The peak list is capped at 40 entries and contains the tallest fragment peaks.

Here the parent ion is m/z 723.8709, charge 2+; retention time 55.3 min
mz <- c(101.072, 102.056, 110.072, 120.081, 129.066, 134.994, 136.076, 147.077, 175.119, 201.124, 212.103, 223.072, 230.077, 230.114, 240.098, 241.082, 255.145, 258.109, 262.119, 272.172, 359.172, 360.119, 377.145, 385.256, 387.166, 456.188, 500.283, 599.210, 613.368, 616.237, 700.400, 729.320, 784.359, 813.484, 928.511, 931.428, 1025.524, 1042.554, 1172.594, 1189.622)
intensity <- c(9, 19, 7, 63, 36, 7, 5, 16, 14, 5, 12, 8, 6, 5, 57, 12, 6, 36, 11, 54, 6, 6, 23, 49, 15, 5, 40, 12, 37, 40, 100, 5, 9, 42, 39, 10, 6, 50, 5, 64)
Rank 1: EQFNDLSIDLPR
Reliability: firm, 99%
Chemical formula: C63H99N17O22; Theoretical neutral mass: 1445.7151 Da; Precursor error: +8.4 ppm; From protein: Ubiquitin carboxyl-terminal hydrolase 37 (USP37, Q86T82); Organism: Homo sapiens; Residues whose order the peaks leave open: E1-Q2
Identified fragments:
* 101.072 = immonium Q
* 102.056 = a1
* 120.081 = immonium F
* 175.119 = y1
* 201.124 = internal LS
* 230.077 = internal ND
* 230.114 = a2
* 240.098 = b2-H2O
* 241.082 = b2-NH3
* 255.145 = y2-NH3
* 258.109 = b2
* 262.119 = internal FN
* 272.172 = y2
* 377.145 = internal FND
* 385.256 = y3
* 387.166 = b3-H2O
* 500.283 = y4
* 613.368 = y5
* 616.237 = b5-H2O
* 700.400 = y6
* 729.320 = b6-H2O
* 813.484 = y7
* 928.511 = y8
* 1025.524 = y9-NH3
* 1042.554 = y9
* 1172.594 = y10-NH3
* 1189.622 = y10

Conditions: Species: Homo sapiens. Recorded for this sample: strain: U2OS; material: cells; method: Q Exactive HF; fraction: F2. Digestion: trypsin. Fragmented by HCD.